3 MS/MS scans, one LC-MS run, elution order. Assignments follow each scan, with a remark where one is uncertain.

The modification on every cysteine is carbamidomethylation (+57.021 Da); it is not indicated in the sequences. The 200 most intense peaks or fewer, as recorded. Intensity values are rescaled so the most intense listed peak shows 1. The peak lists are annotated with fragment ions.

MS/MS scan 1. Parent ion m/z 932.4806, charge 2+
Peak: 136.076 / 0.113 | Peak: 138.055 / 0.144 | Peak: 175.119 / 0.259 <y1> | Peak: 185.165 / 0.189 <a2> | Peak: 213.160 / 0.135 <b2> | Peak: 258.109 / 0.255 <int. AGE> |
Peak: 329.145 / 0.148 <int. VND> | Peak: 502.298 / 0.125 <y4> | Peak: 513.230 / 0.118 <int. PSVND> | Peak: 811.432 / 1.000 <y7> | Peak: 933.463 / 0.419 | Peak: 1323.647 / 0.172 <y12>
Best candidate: VLAGEAPSVNDPPDVLDR
P(correct): 0.90
PTMs: none; Species: Equus caballus

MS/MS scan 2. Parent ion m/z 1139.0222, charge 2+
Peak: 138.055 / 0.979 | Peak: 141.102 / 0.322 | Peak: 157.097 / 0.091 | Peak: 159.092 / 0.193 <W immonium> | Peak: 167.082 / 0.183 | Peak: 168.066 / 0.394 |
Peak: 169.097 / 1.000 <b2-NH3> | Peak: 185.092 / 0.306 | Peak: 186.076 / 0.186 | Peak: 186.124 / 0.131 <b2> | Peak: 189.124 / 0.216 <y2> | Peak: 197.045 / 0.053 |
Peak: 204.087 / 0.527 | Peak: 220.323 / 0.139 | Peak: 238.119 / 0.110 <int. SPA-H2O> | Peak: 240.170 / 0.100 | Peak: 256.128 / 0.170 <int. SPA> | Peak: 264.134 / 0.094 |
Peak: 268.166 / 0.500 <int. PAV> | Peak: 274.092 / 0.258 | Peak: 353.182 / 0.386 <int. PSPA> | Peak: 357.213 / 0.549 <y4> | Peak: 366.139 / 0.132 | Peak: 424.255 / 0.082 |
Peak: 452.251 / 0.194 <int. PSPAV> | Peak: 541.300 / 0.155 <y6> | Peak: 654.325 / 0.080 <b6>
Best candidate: GKFSSFWDSTFEDTTPSPAVA
P(correct): 0.90
PTMs: none; Species: Equus caballus

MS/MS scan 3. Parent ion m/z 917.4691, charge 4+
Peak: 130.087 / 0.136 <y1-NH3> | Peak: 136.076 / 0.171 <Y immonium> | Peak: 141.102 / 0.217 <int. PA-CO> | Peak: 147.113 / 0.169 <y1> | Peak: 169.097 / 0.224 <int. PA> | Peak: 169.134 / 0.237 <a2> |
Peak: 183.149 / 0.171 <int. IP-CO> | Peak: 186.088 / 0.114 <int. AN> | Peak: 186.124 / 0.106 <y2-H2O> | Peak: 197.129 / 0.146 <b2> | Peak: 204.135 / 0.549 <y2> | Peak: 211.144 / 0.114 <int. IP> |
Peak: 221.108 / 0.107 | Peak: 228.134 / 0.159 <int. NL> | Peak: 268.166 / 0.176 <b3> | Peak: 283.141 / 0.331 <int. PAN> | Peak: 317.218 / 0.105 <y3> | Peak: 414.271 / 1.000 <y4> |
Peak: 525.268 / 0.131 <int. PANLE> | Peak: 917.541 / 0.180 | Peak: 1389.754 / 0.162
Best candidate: VPANLESVNFEVQTKEDDLETDFYKDLIPLGK
P(correct): 0.60

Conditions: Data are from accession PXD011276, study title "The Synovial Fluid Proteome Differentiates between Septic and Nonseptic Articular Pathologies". The specimen is from Equus caballus. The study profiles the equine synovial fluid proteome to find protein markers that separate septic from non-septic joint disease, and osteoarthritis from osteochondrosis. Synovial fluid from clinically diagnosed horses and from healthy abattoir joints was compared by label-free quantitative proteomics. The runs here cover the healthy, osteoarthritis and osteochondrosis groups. Sample conditions: material: synovial fluid; health: healthy; collection: post mortem, abattoir; extract: ProteoMiner low-abundance protein enrichment, on-bead tryptic digest. Proteolysis: trypsin. For these measurements the instrument was Q Exactive.